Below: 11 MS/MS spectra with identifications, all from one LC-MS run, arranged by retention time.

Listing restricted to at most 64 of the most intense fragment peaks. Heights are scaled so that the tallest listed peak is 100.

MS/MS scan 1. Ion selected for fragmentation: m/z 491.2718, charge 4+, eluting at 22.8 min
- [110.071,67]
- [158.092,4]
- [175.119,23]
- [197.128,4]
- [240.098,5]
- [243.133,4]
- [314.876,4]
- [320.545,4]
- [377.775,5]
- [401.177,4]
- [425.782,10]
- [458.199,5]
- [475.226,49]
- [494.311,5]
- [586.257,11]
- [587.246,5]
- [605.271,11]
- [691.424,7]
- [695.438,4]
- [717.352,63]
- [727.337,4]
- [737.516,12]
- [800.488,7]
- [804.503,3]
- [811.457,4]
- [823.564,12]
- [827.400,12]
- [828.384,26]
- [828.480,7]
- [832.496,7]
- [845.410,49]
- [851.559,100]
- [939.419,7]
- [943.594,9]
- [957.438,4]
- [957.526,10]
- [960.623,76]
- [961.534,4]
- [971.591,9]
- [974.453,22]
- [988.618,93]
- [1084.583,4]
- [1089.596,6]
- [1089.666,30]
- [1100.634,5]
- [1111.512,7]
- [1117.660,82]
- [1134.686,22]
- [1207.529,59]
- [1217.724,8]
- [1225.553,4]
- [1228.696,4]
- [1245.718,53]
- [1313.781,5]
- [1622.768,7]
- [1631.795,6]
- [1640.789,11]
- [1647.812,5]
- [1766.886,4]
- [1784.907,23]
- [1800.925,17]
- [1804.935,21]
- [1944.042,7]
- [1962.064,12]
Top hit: (tmtpro)-K(tmtpro)NHEQLEGNER (high, 99%)
Fragment annotation: y1+ 175.119 | y4+ 475.226 | y6+ 717.352 | y7+ 845.410 | y8+ 974.453 | y9+ 1111.512 | y10+ 1225.553 | b1+ 737.516 | b2+ 851.559 | b3+ 988.618 | b4+ 1117.660 | b5+ 1245.718 | y1-NH3+ 158.092 | y3-NH3+ 401.177 | y4-NH3+ 458.199 | y5-H2O+ 586.257 | y5-NH3+ 587.246 | y7-H2O+ 827.400 | y7-NH3+ 828.384 | b3-NH3+ 971.591 | b4-NH3+ 1100.634 | b5-NH3+ 1228.696 | a2+ 823.564 | a3+ 960.623 | a4+ 1089.666 | a5+ 1217.724 | p+ 1962.064 | internal-LE 243.133 | immonium H 110.071

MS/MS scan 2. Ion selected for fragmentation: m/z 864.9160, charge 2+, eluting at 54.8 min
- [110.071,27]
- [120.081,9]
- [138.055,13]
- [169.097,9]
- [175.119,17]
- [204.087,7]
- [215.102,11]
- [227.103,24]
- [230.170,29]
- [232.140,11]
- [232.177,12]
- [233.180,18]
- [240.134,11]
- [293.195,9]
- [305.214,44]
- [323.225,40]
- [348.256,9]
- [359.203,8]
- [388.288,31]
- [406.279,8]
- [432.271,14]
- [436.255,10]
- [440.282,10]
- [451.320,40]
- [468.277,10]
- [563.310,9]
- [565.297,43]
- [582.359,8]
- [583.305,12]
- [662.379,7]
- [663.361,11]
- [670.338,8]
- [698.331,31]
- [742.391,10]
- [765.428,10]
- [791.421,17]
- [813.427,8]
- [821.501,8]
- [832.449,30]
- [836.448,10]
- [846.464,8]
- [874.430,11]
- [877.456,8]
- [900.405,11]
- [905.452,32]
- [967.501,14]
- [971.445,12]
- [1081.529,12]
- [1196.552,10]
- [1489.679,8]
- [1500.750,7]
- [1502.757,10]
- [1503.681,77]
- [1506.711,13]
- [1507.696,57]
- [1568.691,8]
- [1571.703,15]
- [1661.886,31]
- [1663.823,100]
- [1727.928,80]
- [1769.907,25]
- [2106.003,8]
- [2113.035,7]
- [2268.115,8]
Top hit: (tmtpro)-YDDM(ox)AAC(cam)MK(tmtpro) (fairly high, 90%)
Fragment annotation: y1+ 451.320 | y2+ 582.359 | y3+ 742.391 | y4+ 813.427 | b1+ 468.277 | b2+ 583.305 | b3+ 698.331 | y6-CH4SO+ 967.501 | b2-H2O+ 565.297 | a1+ 440.282 | a3+ 670.338 | tag ion 305.214

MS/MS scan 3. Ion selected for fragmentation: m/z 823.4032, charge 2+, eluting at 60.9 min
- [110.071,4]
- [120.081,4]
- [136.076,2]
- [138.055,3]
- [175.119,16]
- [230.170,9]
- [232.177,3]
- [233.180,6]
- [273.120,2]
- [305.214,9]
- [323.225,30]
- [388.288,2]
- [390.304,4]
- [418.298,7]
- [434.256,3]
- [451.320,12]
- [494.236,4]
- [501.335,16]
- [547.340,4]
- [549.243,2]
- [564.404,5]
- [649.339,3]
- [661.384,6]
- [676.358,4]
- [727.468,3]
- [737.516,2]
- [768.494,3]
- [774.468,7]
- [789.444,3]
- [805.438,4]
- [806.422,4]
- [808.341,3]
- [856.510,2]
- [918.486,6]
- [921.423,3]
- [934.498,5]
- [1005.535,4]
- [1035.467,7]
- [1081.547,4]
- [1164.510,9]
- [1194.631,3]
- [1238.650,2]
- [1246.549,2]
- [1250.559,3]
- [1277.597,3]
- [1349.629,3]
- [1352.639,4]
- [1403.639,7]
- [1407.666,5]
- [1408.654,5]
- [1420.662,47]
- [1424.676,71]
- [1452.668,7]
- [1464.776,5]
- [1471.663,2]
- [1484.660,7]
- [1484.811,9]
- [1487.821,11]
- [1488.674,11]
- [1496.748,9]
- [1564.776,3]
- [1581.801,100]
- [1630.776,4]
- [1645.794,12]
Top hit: (tmtpro)-IENLC(cam)AM(ox)GFDR (fairly high, 90%)
Fragment annotation: y1+ 175.119 | y4+ 494.236 | b1+ 418.298 | b2+ 547.340 | b3+ 661.384 | b4+ 774.468 | b5+ 934.498 | b6+ 1005.535 | y2-NH3+ 273.120 | y7-CH4SO+ 808.341 | y8-CH4SO+ 921.423 | y9-CH4SO+ 1035.467 | y10-CH4SO+ 1164.510 | a1+ 390.304 | p+ 1645.794 | immonium F 120.081 | tag ion 305.214

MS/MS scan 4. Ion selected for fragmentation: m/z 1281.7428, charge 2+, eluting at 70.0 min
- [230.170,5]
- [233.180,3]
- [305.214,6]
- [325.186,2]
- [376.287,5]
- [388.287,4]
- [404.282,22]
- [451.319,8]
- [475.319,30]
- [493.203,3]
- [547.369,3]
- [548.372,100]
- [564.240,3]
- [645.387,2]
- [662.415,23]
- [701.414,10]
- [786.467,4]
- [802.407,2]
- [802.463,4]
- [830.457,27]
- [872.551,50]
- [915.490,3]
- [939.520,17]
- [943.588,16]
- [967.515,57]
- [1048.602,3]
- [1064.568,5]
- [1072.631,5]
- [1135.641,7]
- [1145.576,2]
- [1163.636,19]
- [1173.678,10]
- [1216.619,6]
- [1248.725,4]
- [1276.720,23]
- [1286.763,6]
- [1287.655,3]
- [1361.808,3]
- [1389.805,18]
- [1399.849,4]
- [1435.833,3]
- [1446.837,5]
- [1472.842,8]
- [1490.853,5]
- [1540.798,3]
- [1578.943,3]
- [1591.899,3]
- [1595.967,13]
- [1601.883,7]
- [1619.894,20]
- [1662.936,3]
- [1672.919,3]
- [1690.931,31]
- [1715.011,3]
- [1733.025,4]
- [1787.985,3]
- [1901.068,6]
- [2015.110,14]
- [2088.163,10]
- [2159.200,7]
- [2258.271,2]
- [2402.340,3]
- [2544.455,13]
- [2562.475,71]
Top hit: (tmtpro)-VAPEEHPVLLTEAPLNPK(tmtpro) (high, 99%)
Fragment annotation: y1+ 451.319 | y2+ 548.372 | y3+ 662.415 | y5+ 872.551 | y6+ 943.588 | y7+ 1072.631 | y8+ 1173.678 | y9+ 1286.763 | y10+ 1399.849 | y12+ 1595.967 | y13+ 1733.025 | y16+ 2088.163 | y17+ 2159.200 | b1+ 404.282 | b2+ 475.319 | b4+ 701.414 | b5+ 830.457 | b6+ 967.515 | b7+ 1064.568 | b8+ 1163.636 | b9+ 1276.720 | b10+ 1389.805 | b11+ 1490.853 | b12+ 1619.894 | b13+ 1690.931 | b14+ 1787.985 | b15+ 1901.068 | b16+ 2015.110 | y3-NH3+ 645.387 | y12-NH3+ 1578.943 | y13-H2O+ 1715.011 | b11-H2O+ 1472.842 | b12-H2O+ 1601.883 | b13-H2O+ 1672.919 | a1+ 376.287 | a5+ 802.463 | a6+ 939.520 | a8+ 1135.641 | a9+ 1248.725 | a10+ 1361.808 | a12+ 1591.899 | a13+ 1662.936 | p+ 2562.475 | internal-PLN 325.186 | internal-PEEH 493.203 | tag ion 305.214

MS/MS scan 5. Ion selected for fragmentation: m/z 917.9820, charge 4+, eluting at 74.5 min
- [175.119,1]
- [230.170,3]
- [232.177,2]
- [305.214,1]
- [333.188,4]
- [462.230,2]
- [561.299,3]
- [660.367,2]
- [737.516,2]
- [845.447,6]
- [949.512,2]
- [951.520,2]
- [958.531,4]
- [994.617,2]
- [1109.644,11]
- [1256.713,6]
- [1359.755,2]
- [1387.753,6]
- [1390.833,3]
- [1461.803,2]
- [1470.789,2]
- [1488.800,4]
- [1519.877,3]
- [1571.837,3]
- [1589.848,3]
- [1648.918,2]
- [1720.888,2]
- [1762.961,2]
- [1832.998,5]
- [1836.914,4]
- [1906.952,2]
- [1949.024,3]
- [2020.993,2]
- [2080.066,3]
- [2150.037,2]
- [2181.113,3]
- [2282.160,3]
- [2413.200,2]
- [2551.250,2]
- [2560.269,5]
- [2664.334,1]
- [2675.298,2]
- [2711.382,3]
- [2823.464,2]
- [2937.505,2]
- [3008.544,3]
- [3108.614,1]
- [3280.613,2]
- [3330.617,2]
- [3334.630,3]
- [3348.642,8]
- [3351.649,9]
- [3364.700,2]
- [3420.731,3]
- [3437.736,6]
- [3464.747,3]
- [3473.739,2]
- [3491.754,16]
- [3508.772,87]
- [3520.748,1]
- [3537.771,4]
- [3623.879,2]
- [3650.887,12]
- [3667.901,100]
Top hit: (tmtpro)-K(tmtpro)QEDFMTTMDANEEK(tmtpro)INAVVETGR (high, 99%)
Fragment annotation: y1+ 175.119 | y3+ 333.188 | y4+ 462.230 | y5+ 561.299 | y6+ 660.367 | y8+ 845.447 | y9+ 958.531 | y10+ 1390.833 | y11+ 1519.877 | y12+ 1648.918 | y13+ 1762.961 | y15+ 1949.024 | y16+ 2080.066 | y17+ 2181.113 | y18+ 2282.160 | y19+ 2413.200 | y20+ 2560.269 | y21+ 2675.298 | b1+ 737.516 | b3+ 994.617 | b4+ 1109.644 | b5+ 1256.713 | b6+ 1387.753 | b7+ 1488.800 | b8+ 1589.848 | b9+ 1720.888 | b11+ 1906.952 | b12+ 2020.993 | b13+ 2150.037 | b15+ 2711.382 | b19+ 3108.614 | b7-H2O+ 1470.789 | b8-H2O+ 1571.837 | b22-NH3+ 3420.731 | a6+ 1359.755 | tag ion 305.214

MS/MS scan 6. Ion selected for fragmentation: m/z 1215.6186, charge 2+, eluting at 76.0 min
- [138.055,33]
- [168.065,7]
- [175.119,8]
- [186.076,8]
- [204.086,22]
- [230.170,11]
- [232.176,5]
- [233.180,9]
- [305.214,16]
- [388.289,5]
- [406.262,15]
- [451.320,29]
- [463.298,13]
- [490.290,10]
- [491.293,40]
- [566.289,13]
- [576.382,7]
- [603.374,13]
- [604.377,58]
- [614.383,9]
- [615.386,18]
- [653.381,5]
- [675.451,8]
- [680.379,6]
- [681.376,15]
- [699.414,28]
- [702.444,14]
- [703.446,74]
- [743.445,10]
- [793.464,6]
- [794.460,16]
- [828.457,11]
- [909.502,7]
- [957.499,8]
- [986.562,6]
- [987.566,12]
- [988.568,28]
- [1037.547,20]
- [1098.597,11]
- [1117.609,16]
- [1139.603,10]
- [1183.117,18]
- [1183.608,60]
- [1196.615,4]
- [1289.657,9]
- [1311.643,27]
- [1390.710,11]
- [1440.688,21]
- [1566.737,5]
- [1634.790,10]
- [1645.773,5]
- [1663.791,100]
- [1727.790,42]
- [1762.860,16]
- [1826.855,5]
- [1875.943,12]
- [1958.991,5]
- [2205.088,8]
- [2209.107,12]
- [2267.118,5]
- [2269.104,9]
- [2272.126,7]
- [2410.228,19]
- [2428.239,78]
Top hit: (tmtpro)-WIVPGGGM(ox)EPEEEPSVAAVR (fairly high, 85%)
Fragment annotation: y1+ 175.119 | y7+ 699.414 | y8+ 828.457 | y9+ 957.499 | y17+ 1727.790 | y18+ 1826.855 | b1+ 491.293 | b2+ 604.377 | b3+ 703.446 | y16-CH4SO+ 1566.737 | y17-CH4SO+ 1663.791 | y18-CH4SO+ 1762.860 | y19-CH4SO+ 1875.943 | a1+ 463.298 | a2+ 576.382 | a3+ 675.451 | tag ion 305.214

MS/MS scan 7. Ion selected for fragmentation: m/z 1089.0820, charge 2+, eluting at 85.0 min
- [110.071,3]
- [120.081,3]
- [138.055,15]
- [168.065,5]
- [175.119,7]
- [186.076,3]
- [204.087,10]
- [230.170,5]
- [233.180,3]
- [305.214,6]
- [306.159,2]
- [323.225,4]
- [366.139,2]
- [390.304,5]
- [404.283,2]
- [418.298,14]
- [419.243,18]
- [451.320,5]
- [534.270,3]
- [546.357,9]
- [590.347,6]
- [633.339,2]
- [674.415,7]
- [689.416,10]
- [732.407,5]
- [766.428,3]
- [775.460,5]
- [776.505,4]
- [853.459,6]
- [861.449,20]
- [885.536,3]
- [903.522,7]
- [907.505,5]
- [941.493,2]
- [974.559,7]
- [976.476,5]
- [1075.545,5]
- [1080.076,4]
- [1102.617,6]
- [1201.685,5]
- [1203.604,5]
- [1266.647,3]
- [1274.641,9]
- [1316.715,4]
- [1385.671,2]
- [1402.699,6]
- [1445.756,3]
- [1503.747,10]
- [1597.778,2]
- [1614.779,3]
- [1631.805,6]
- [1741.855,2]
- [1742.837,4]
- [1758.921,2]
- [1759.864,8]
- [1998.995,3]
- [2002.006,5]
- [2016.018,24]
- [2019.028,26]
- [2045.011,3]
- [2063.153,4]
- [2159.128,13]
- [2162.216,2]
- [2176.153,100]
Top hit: (tmtpro)-LQQTQAQVDEVVDIMR (high, 99%)
Fragment annotation: y1+ 175.119 | y2+ 306.159 | y3+ 419.243 | y4+ 534.270 | y5+ 633.339 | y6+ 732.407 | y7+ 861.449 | y8+ 976.476 | y9+ 1075.545 | y10+ 1203.604 | y11+ 1274.641 | y12+ 1402.699 | y13+ 1503.747 | y14+ 1631.805 | y15+ 1759.864 | b1+ 418.298 | b2+ 546.357 | b3+ 674.415 | b4+ 775.460 | b5+ 903.522 | b6+ 974.559 | b7+ 1102.617 | b8+ 1201.685 | b9+ 1316.715 | b10+ 1445.756 | b13+ 1758.921 | y12-NH3+ 1385.671 | y14-NH3+ 1614.779 | y15-H2O+ 1741.855 | y15-NH3+ 1742.837 | a1+ 390.304 | p-H2O++ 1080.076 | tag ion 305.214

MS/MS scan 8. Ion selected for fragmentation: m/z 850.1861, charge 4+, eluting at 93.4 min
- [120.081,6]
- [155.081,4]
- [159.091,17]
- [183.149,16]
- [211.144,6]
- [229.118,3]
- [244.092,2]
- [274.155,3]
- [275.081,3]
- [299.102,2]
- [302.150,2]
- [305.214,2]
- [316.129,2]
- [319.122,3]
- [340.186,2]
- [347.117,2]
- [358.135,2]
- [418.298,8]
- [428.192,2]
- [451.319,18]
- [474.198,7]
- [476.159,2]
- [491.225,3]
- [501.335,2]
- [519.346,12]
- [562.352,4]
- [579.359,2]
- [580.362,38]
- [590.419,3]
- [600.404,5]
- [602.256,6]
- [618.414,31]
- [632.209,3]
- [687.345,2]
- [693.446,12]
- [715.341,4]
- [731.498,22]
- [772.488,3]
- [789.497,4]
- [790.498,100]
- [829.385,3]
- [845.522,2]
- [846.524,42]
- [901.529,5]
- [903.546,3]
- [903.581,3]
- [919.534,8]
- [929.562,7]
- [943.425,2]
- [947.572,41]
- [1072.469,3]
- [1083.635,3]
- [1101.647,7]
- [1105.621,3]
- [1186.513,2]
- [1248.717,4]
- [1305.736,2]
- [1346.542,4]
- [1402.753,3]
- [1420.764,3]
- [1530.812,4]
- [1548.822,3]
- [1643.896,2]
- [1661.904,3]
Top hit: (tmtpro)-LTVIDTPGFGDQINNENC(cam)WEPIEK(tmtpro) (high, 99%)
Fragment annotation: y1+ 451.319 | y2+ 580.362 | y3+ 693.446 | y4+ 790.498 | y5+ 919.534 | y6+ 1105.621 | b1+ 418.298 | b2+ 519.346 | b3+ 618.414 | b4+ 731.498 | b5+ 846.524 | b6+ 947.572 | b8+ 1101.647 | b9+ 1248.717 | b10+ 1305.736 | b11+ 1420.764 | b12+ 1548.822 | b13+ 1661.904 | y2-H2O+ 562.352 | y4-H2O+ 772.488 | y5-H2O+ 901.529 | b2-H2O+ 501.335 | b3-H2O+ 600.404 | b6-H2O+ 929.562 | b8-H2O+ 1083.635 | b11-H2O+ 1402.753 | b12-H2O+ 1530.812 | b13-H2O+ 1643.896 | a3+ 590.419 | internal-PG 155.081 | internal-PI-CO 183.149 | internal-PI 211.144 | internal-ID 229.118 | internal-DQ 244.092 | internal-NC(cam) 275.081 | internal-PGF 302.150 | internal-WE 316.129 | internal-C(cam)W-CO 319.122 | internal-EPI 340.186 | internal-C(cam)W 347.117 | internal-NNE 358.135 | internal-PGFGD 474.198 | internal-C(cam)WE 476.159 | internal-PGFGDQ 602.256 | immonium F 120.081 | immonium W 159.091 | tag ion 305.214

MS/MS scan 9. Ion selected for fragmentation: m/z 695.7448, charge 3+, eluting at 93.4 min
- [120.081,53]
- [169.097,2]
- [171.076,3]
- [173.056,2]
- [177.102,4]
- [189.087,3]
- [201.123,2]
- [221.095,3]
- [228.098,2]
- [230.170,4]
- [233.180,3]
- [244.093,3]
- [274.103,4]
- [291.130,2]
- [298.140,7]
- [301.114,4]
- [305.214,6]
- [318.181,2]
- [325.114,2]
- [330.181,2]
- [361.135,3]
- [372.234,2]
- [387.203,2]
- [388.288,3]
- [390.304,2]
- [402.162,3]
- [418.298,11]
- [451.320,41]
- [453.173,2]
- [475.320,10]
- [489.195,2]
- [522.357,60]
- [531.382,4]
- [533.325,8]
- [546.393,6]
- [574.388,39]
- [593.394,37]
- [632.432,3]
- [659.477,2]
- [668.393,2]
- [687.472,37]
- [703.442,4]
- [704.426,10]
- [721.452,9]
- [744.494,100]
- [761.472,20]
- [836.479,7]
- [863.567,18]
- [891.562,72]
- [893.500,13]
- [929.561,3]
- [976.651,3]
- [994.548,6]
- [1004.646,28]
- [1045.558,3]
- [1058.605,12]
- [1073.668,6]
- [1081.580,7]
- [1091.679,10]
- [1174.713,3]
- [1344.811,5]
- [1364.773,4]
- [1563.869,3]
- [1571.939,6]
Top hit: (tmtpro)-LGVLGFLSTGDQAAK(tmtpro) (high, 99%)
Fragment annotation: y1+ 451.320 | y2+ 522.357 | y3+ 593.394 | y4+ 721.452 | y5+ 836.479 | y6+ 893.500 | y7+ 994.548 | y8+ 1081.580 | b1+ 418.298 | b2+ 475.320 | b3+ 574.388 | b4+ 687.472 | b5+ 744.494 | b6+ 891.562 | b7+ 1004.646 | b8+ 1091.679 | b11+ 1364.773 | b13+ 1563.869 | y4-H2O+ 703.442 | y4-NH3+ 704.426 | b8-H2O+ 1073.668 | b9-H2O+ 1174.713 | a1+ 390.304 | a3+ 546.393 | a4+ 659.477 | a6+ 863.567 | a7+ 976.651 | internal-ST-H2O 171.076 | internal-GD 173.056 | internal-ST 189.087 | internal-LS 201.123 | internal-DQ 244.093 | internal-TGD 274.103 | internal-GDQ 301.114 | internal-LGF 318.181 | internal-STGD 361.135 | internal-TGDQ 402.162 | immonium F 120.081 | tag ion 305.214

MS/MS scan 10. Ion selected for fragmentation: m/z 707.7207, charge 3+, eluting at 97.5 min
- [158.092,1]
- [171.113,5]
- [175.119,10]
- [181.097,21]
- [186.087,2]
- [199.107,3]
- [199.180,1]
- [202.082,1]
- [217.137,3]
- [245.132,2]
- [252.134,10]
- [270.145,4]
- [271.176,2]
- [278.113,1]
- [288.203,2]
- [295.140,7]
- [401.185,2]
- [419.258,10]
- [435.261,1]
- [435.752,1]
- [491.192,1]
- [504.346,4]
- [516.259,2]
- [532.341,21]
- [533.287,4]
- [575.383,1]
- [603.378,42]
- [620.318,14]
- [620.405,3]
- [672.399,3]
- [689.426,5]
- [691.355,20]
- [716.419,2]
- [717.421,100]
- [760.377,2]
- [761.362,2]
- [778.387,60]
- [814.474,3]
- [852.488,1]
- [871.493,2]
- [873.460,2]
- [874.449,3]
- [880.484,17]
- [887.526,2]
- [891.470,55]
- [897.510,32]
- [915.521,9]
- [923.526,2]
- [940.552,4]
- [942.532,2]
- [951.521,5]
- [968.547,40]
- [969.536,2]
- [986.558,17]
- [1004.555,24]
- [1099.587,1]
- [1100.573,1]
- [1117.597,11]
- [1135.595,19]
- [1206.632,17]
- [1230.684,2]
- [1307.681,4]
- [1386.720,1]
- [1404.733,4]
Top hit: (tmtpro)-NIANPTAMLLSASNMLR (high, 99%)
Fragment annotation: y1+ 175.119 | y2+ 288.203 | y4+ 533.287 | y5+ 620.318 | y6+ 691.355 | y7+ 778.387 | y8+ 891.470 | y9+ 1004.555 | y10+ 1135.595 | y11+ 1206.632 | y12+ 1307.681 | y13+ 1404.733 | b1+ 419.258 | b2+ 532.341 | b3+ 603.378 | b4+ 717.421 | b5+ 814.474 | b6+ 915.521 | b7+ 986.558 | b8+ 1117.597 | b9+ 1230.684 | y1-NH3+ 158.092 | y2-NH3+ 271.176 | y4-NH3+ 516.259 | y7-H2O+ 760.377 | y7-NH3+ 761.362 | y8-H2O+ 873.460 | y8-NH3+ 874.449 | y13-H2O+ 1386.720 | b6-H2O+ 897.510 | b7-H2O+ 968.547 | b7-NH3+ 969.536 | b8-H2O+ 1099.587 | b8-NH3+ 1100.573 | a2+ 504.346 | a3+ 575.383 | a4+ 689.426 | a6+ 887.526 | internal-PT-CO 171.113 | internal-PT-H2O 181.097 | internal-AN 186.087 | internal-PT 199.107 | internal-SN 202.082 | internal-ML-CO 217.137 | internal-ML 245.132 | internal-PTA-H2O 252.134 | internal-PTA 270.145 | internal-PTAM 401.185

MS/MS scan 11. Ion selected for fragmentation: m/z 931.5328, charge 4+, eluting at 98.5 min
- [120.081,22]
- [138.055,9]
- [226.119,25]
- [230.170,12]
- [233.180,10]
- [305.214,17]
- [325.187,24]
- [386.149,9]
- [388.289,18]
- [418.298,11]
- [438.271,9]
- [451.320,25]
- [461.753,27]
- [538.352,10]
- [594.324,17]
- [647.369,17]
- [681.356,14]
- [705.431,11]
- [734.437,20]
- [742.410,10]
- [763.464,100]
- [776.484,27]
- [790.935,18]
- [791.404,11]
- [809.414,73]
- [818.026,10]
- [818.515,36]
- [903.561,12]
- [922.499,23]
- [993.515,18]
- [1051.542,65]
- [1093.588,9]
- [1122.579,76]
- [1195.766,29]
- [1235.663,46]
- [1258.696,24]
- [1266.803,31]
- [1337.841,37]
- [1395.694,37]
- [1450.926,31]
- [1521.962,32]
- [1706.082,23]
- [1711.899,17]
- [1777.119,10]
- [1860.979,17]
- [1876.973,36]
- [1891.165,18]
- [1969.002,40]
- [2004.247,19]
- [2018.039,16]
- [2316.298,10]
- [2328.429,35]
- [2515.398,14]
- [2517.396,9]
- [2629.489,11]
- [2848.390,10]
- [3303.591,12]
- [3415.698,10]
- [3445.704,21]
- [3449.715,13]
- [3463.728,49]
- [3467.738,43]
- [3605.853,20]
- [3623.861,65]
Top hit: (tmtpro)-MSASQLEALC(cam)PQVINAALALAAK(tmtpro)PQSK(tmtpro) (high, 99%)
Fragment annotation: y1+ 451.320 | y2+ 538.352 | y4+ 763.464 | y5+ 1195.766 | y6+ 1266.803 | y7+ 1337.841 | y8+ 1450.926 | y9+ 1521.962 | y10++ 818.026 | y11+ 1706.082 | y12+ 1777.119 | y13+ 1891.165 | y14+ 2004.247 | y17+ 2328.429 | b3+ 594.324 | b4+ 681.356 | b5+ 809.414 | b6+ 922.499 | b7+ 1051.542 | b8+ 1122.579 | b9+ 1235.663 | b10+ 1395.694 | b16+ 2018.039 | b5-H2O+ 791.404 | internal-PQ 226.119 | internal-PQV 325.187 | internal-C(cam)PQ 386.149 | internal-PQVI 438.271 | tag ion 305.214

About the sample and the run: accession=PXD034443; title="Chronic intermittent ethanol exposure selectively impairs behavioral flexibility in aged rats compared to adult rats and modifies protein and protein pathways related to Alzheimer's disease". Sample origin: Rattus norvegicus. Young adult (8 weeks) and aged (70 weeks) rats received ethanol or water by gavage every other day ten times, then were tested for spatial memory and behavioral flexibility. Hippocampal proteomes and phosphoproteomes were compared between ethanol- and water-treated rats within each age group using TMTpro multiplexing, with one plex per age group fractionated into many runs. Recorded for this sample: material: hippocampus; time: aged (70 weeks old at start); tmt mix: ethanol gavage and water gavage rats; fraction: 23. Digest: trypsin. These spectra were measured on Q Exactive HF.